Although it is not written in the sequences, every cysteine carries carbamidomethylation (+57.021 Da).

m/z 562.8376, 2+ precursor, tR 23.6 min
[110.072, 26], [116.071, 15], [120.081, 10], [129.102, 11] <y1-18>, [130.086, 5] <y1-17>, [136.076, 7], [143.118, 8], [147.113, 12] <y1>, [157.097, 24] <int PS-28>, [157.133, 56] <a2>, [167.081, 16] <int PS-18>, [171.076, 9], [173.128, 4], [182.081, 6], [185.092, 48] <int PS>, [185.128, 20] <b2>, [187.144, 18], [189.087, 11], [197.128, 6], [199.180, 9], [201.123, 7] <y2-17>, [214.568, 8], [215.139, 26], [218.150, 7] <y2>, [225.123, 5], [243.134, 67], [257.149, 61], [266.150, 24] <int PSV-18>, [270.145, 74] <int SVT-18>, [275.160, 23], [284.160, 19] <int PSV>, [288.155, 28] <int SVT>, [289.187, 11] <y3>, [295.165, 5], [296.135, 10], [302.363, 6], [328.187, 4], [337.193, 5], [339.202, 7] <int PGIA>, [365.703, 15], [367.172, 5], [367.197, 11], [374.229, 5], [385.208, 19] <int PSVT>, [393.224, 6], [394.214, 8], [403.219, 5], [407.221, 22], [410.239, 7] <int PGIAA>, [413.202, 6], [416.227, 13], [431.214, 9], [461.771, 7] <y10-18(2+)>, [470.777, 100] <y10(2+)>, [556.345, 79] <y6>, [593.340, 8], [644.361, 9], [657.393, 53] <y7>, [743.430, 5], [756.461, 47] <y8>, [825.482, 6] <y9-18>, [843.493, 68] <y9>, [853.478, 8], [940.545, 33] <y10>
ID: AIPSVTPGIAAK
Probability: 0.99
Lower-ranked matches: none
Monoisotopic mass: 1123.6601 Da; Bonds covered: 8 of 11; Peptide ends: one end was not made by the enzyme; Stretches of unproven order: A1-I2, P7-I9

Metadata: Taxonomy: Legionella pneumophila. Digested with trypsin. Note that the data were acquired on Q Exactive with HCD fragmentation.